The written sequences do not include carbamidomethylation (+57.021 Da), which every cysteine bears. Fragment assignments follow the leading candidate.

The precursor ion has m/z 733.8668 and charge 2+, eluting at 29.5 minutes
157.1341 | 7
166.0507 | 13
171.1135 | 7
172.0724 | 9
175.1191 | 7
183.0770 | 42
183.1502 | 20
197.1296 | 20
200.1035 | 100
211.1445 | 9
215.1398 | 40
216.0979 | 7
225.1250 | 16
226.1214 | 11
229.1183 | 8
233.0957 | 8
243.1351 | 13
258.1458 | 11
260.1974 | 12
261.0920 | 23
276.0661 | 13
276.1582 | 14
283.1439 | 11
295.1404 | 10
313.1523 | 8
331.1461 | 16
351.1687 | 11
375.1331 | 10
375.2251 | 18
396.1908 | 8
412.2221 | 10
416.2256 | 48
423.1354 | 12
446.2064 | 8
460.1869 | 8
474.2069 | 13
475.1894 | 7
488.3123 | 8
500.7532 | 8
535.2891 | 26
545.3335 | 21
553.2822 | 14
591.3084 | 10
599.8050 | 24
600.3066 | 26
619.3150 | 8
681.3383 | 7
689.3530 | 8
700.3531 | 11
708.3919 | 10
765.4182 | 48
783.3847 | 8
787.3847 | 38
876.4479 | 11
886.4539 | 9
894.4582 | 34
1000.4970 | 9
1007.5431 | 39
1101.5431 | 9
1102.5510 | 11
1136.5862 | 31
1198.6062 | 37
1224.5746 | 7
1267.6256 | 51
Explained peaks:
ion	m/z
y2 +EK	276.1582
y3 +V	375.2251
y4 +L	488.3123
y5 +G	545.3335
y6 +Y	708.3919
y7 +G	765.4182
y8 +E	894.4582
y9 +L	1007.5431
y10 +E	1136.5862
y11 +M	1267.6256
b2 +AQ	200.1035
b3 +M	331.1461
b4 +E	460.1869
y2-18	258.1458
y8-18	876.4479
b2-17	183.0770
internal GL	171.1135
internal VE	229.1183
internal ME-28	233.0957
internal ME	261.0920
Shortlist:
1. AQMELEGYGLVEK (confidence 99%)
Molecular formula: C64H103N15O22S | Calculated mass: 1465.7123 Da | Error: +4.6 ppm | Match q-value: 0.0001 | Order taken from the database: A1-Q2, E12-K13
Probably mixed in: ELGNCDFYPTNVSFHPSGR, 3+, precursor 733.00. Ions: y1 175.1191, b2 243.1351, y4 416.2256, y5 553.2822, y6 700.3531, y7 787.3847, y8 886.4539, y9 1000.4970, y10 1101.5431, y11 1198.6062

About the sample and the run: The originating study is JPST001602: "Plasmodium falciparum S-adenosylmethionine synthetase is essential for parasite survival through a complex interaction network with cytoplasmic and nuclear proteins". Conditions of this sample: organism: Plasmodium falciparum; strain: NF54; extract: streptavidin pull-down of biotinylated proteins; method: nanoLC-MS/MS Orbitrap Exploris 480 DDA positive mode. The peptides result from digestion with trypsin. Peptide fragmentation: HCD.